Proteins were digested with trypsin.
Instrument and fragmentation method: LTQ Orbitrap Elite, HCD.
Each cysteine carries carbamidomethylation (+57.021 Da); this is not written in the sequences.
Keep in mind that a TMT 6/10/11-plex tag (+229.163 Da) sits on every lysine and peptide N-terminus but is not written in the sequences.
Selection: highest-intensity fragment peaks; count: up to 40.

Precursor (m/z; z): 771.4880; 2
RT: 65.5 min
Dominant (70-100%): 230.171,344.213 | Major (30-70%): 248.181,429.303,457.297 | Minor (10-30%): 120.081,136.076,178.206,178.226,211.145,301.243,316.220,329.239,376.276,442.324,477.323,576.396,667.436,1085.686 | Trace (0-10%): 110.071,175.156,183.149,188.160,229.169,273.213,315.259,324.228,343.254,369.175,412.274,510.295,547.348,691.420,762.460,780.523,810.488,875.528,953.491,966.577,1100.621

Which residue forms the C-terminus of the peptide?
Lysine (K).

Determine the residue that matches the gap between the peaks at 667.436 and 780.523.
Taking the difference yields 113.087, in agreement with leucine or isoleucine (L/I), residue mass 113.084.

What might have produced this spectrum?
  VQPLLISADK (0.99)

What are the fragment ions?
230.17 = intact tag; 301.24 = a1+; 324.23 = internal PLL; 329.24 = b1+; 376.28 = y1+; 429.30 = a2+; 457.30 = b2+; 667.44 = b4+; 762.46 = y5+; 780.52 = b5+; 875.53 = y6+; 1085.69 = y8+

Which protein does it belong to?
PHD finger protein 21B (Phf21b, Q8C966), residues 178 to 187.

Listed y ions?
y1, y5, y6 and y8.

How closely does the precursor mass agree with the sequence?
m/z (calc) = 771.4870; error = +1.3 ppm.

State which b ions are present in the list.
b1, b2, b4 and b5.